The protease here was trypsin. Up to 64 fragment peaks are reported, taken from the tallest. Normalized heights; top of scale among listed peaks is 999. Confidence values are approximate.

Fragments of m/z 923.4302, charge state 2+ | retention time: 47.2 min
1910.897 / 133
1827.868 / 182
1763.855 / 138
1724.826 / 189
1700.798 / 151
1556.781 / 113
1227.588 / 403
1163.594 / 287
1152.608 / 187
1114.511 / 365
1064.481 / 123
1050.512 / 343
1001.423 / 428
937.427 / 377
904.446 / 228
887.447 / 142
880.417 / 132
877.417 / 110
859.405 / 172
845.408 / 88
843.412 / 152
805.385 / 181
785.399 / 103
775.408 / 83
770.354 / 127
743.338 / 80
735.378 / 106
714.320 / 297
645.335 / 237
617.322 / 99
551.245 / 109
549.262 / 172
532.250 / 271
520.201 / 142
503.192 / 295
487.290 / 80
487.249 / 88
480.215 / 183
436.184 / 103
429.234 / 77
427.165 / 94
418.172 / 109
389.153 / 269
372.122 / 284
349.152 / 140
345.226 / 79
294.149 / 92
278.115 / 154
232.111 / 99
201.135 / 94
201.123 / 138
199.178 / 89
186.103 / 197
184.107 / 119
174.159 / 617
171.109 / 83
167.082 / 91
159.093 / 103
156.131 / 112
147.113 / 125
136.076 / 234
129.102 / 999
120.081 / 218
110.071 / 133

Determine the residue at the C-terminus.
The residue is lysine (K).

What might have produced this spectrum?
#1 QMEMVILGTEYAGEM(ox)K (confidence 99%)

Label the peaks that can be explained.
y1 (147.11) | y2 (294.15) | y4 (480.22) | y5 (551.25) | y6 (714.32) | y9 (1001.42) | y10 (1114.51) | y11 (1227.59) | y15 2+ (859.41) | b3 (389.15) | y1-H2O (129.10) | y5-CH4SO (487.25) | y9-CH4SO (937.43) | y10-CH4SO (1050.51) | y11-CH4SO (1163.59) | b3-NH3 (372.12) | a2 (232.11) | immonium Y (136.08)

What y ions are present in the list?
y1, y2, y4, y5, y6, y9, y10, y11 and y15.

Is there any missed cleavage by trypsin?
There are none.

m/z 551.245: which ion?
The ion y5 accounts for m/z 551.245: the last 5 residues (AGEMK), charge 1+.

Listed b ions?
b3.